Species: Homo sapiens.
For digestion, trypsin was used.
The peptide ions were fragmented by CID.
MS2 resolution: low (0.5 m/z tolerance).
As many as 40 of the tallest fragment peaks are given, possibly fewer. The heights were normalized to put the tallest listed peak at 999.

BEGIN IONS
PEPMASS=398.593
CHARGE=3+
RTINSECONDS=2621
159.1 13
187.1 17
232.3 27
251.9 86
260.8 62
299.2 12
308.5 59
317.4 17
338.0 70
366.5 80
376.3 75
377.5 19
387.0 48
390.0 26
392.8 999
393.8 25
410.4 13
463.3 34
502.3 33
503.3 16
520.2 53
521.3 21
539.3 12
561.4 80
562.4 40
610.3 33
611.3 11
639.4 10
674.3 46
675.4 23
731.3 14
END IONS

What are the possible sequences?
{"[+229.1629]-FLALGSK[+229.1629]": 0.98}

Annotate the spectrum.
* 376.3 = y1 +K[+229.1629]
* 463.3 = y2 +S
* 232.3 = y2²⁺
* 520.2 = y3 +G
* 260.8 = y3²⁺
* 561.4 = b3 +[+229.1629]-FLA
* 674.3 = b4 +L
* 338.0 = b4²⁺
* 366.5 = b5²⁺ +G
* 502.3 = y3-H2O
* 251.9 = y3-H2O²⁺
* 392.8 = p-H2O³⁺
* 521.3 = y3 iso1
* 562.4 = b3 iso1
* 675.4 = b4 iso1

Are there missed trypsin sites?
Missed sites: 0.

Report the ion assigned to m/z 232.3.
At m/z 232.3: y2²⁺, corresponding to the last 2 residues (SK), charge 2+.

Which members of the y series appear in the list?
y1, y2 and y3.